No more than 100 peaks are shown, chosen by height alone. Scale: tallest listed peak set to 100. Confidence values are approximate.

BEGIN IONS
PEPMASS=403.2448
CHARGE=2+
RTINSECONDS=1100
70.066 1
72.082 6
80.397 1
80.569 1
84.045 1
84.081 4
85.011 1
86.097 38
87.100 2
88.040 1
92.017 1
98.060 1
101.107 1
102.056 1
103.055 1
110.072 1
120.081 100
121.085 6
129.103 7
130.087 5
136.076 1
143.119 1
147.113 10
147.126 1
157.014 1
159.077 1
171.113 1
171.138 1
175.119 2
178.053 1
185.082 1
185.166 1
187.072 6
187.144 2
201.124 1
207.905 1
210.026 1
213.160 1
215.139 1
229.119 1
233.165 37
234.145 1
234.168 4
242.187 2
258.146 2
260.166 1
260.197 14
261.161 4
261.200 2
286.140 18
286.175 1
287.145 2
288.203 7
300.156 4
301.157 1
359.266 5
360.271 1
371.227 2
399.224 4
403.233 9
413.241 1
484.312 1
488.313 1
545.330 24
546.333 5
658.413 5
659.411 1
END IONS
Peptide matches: {"FLGEVLK": "95%"}
Mods: none | Chemical formula: C39H64N8O10 | Mass error: +0.6 ppm | Bond coverage: 6 of 6 | Measured neutral mass: 804.475 Da
Assignments: 120.081 immonium F; 86.097 immonium L/I; 233.165 a2; 545.330 y5; 286.140 internal GEV; 260.197 y2; 147.113 y1; 129.103 y1-18; 187.072 internal GE; 72.082 immonium V; 121.085 immonium F isotope; 658.413 y6; 359.266 y3; 130.087 y1-17; 546.333 y5 isotope; 399.224 internal LGEV; 261.161 b2; 234.168 a2 isotope; 300.156 internal LGE; 84.081 immonium K-17; 287.145 internal GEV isotope; 87.100 immonium L/I isotope; 242.187 y2-18; 261.200 y2 isotope; 171.113 internal LG; 229.119 internal EV; 185.166 internal VL-28; 659.411 y6 isotope; 201.124 internal EV-28; 488.313 y4; 213.160 internal VL; 102.056 immonium E; 84.045 immonium E-18; 360.271 y3 isotope; 143.119 internal LG-28; 101.107 immonium K; 301.157 internal LGE isotope; 159.077 internal GE-28

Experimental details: The enzyme used for digestion was trypsin. The instrument was Q Exactive HF, and the fragmentation method was HCD.